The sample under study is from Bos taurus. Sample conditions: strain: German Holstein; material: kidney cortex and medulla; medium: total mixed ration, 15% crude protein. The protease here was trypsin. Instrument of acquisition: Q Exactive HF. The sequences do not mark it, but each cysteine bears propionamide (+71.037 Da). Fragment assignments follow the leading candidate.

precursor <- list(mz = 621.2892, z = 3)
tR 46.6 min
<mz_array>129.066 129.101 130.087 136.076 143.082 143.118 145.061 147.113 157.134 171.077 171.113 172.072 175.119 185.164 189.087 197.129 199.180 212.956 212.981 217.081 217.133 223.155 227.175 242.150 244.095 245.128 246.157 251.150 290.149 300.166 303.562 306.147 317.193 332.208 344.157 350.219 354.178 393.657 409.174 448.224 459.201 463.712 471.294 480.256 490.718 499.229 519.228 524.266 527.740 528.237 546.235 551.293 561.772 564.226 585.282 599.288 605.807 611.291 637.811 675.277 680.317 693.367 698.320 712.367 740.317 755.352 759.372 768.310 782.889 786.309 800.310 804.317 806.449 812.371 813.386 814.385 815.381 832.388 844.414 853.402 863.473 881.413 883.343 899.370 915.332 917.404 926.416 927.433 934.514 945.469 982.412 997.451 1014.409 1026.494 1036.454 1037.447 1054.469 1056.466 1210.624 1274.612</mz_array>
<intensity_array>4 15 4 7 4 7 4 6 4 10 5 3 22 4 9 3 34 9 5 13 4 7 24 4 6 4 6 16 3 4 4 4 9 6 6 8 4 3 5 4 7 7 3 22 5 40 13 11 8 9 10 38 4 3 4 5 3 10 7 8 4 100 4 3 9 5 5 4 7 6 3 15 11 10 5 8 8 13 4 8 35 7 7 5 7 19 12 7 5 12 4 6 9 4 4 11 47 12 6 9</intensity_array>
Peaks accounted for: 129.101 [y1-H2O], 130.087 [y1-NH3], 147.113 [y1], 189.087 [a2], 217.081 [b2], 393.657 [y6-H2O²⁺], 409.174 [y3], 459.201 [y7²⁺], 546.235 [y4], 605.807 [y10-CH4SO²⁺], 637.811 [y10²⁺], 675.277 [y5], 740.317 [y6-CH4SO], 759.372 [y12²⁺], 786.309 [y6-H2O], 804.317 [y6], 814.385 [b7-H2O], 832.388 [b7], 853.402 [y7-CH4SO], 917.404 [y7], 945.469 [b8], 1274.612 [y10]
Plausible peptides:
- TDQDKPFILEEHM(+15.99)DK [90%]
Elemental formula: C80H124N20O29S
Theoretical neutral mass: 1860.8564 Da
Precursor mass error: -5.7 ppm
Intensity explained: 20%
Bonds covered: 10 of 14
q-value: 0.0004
Source protein: 3-hydroxyisobutyryl-CoA hydrolase, mitochondrial (HIBCH, Q2HJ73)
Residues: 253-267
Measured neutral mass: 1860.846 Da
Order taken from the database: T1-D2, D4-K5, P6-F7, M13-D14
Likely interfering peptide: HLVCSSGGNAGIAAAYAAR (3+), giving 175.119 [y1], 246.157 [y2], 251.150 [b2], 317.193 [y3], 350.219 [b3], 480.256 [y4], 524.266 [b4], 551.293 [y5], 693.367 [y7], 755.352 [b7], 806.449 [y8], 812.371 [b8], 863.473 [y9], 926.416 [b9], 934.514 [y10], 997.451 [b10], 1054.469 [b11]